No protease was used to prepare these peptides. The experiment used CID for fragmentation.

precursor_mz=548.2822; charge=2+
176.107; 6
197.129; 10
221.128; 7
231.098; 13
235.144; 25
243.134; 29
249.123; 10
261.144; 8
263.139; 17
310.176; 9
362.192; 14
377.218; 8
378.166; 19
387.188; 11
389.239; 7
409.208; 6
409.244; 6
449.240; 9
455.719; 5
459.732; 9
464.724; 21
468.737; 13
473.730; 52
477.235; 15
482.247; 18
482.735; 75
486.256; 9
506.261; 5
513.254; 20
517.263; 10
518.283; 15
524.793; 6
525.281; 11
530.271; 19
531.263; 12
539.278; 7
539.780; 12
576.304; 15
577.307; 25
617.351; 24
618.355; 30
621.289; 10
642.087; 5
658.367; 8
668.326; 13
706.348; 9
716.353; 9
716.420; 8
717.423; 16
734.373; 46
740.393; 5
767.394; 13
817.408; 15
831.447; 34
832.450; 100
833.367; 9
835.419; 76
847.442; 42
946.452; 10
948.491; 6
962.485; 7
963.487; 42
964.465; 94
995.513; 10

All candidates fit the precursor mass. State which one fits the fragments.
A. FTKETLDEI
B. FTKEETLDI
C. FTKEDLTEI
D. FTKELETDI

It is C, FTKEDLTEI. The number of matched b and y ions is 9 for A, 7 for B, 12 for C and 8 for D.

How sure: confident
Marked peaks: a2 = 221.128, int(TE) = 231.098, y2-H2O = 243.134, b2 = 249.123, y2 = 261.144, y3 = 362.192, b3 = 377.218, b7-H2O²⁺ = 409.208, b8-H2O²⁺ = 473.730, b8²⁺ = 482.735, int(KEDL) = 486.256, b4 = 506.261, p-H2O²⁺ = 539.278, b5 = 621.289, b6 = 734.373, b7-H2O = 817.408, b7 = 835.419, y7 = 847.442, b8-H2O = 946.452, y8 = 948.491, b8 = 964.465
Likely interfering peptide: VYDVVEEKL (2+), giving b2 = 263.139, b3 = 378.166, y3 = 389.239, b4 = 477.235, y4 = 518.283, b5 = 576.304, y5 = 617.351, y6 = 716.420, y7 = 831.447, b8 = 962.485